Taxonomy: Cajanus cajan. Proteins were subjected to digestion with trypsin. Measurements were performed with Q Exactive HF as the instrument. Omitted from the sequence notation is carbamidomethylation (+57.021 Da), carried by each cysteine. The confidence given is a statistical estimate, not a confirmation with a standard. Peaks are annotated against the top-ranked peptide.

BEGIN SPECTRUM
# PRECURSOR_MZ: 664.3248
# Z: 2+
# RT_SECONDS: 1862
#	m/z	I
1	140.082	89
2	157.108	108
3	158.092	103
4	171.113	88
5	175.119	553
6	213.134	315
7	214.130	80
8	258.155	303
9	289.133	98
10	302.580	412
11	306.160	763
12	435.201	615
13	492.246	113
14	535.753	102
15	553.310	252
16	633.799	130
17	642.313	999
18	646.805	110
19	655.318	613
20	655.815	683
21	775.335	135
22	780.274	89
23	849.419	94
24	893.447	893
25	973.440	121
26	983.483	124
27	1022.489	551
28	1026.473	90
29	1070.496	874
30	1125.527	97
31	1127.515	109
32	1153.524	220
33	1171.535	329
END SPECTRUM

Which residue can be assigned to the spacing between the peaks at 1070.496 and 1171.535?
Measured gap 101.039 versus residue mass 101.048: a match to threonine (T).

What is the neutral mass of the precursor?
Evaluating 2 × (m/z − 1.00728) gives 1326.635 Da.

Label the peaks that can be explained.
893.447 [b8] | 1070.496 [y9] | 306.160 [y2] | 655.815 [precursor-NH3++] | 435.201 [y3] | 655.318 [precursor-H2O++] | 175.119 [y1] | 1022.489 [b9] | 1171.535 [y10] | 258.155 [b2] | 553.310 [b5] | 1153.524 [b10] | 775.335 [y6] | 973.440 [y8] | 157.108 [y1-H2O] | 158.092 [y1-NH3] | 535.753 [y9++] | 289.133 [y2-NH3]

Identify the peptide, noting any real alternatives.
RTPPTPQDEMR (prob. 0.99)

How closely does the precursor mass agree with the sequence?
That is an error of 0.0 ppm, since the calculated m/z is 664.3248.

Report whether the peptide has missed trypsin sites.
1 altogether: after R1.

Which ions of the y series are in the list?
y1, y2, y3, y6, y8, y9 and y10.

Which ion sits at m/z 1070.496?
The identity of the m/z 1070.496 peak is y9: the last 9 residues (PPTPQDEMR), charge 1+.